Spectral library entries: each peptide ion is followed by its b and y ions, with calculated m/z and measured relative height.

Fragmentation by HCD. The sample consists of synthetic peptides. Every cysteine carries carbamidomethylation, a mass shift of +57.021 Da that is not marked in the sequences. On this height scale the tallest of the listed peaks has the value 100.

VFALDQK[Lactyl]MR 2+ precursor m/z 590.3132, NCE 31
175.119 96 y_1
247.144 84 b_2
306.159 15 y_2
318.181 65 b_3
375.184 10 y_5^2
431.726 5 y_6^2
503.257 3 b_8^2
506.276 28 y_3
546.292 8 b_5
634.334 57 y_4
674.351 1 b_6
749.361 74 y_5
862.445 79 y_6
874.467 2 b_7
933.482 100 y_7
1005.507 3 b_8
1080.551 16 y_8

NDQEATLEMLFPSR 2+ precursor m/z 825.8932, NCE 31
175.119 67 y_1
230.077 19 b_2
262.151 11 y_2
358.136 38 b_3
359.204 100 y_3
487.178 26 b_4
506.272 79 y_4
547.289 4 y_9^2
558.215 1 b_5
619.356 10 y_5
659.263 1 b_6
711.358 2 y_12^2
750.397 24 y_6
772.347 4 b_7
879.439 67 y_7
901.390 4 b_8
992.523 19 y_8
1032.430 3 b_9
1093.571 52 y_9
1164.608 36 y_10
1293.651 26 y_11
1421.709 1 y_12

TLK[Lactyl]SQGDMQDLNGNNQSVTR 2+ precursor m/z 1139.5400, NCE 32
175.119 31 y_1
215.139 17 b_2
276.167 70 y_2
375.235 19 y_3
415.255 85 b_3
462.267 45 y_4
502.287 16 b_4
590.326 26 y_5
630.346 14 b_5
645.306 1 b_11^2
704.369 31 y_6
796.360 1 y_14^2
802.394 8 b_7
818.411 7 y_7
875.433 75 y_8
888.900 6 y_16^2
932.416 6 y_17^2
933.435 6 b_8
989.476 100 y_9
1032.474 16 y_18^2
1061.493 7 b_9
1089.016 1 y_19^2
1102.560 50 y_10
1176.520 6 b_10
1217.587 68 y_11
1289.604 4 b_11
1345.646 43 y_12
1403.647 5 b_12
1460.669 12 b_13
1476.686 28 y_13
1591.713 8 y_14
1648.734 48 y_15
1816.813 4 b_16
1863.825 18 y_17

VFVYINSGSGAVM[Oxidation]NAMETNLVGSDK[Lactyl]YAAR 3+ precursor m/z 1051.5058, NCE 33
175.119 100 y_1
246.156 15 y_2
247.144 29 b_2
346.213 13 b_3
509.276 13 b_4
680.373 14 y_5
795.400 6 y_6
882.432 11 y_7
939.453 57 y_8
1038.521 31 y_9
1265.648 8 y_11
1322.621 24 y_25^2
1337.130 9 b_25^2
1341.651 42 b_13
1366.696 15 y_12
1453.687 10 y_27^2
1626.779 8 y_14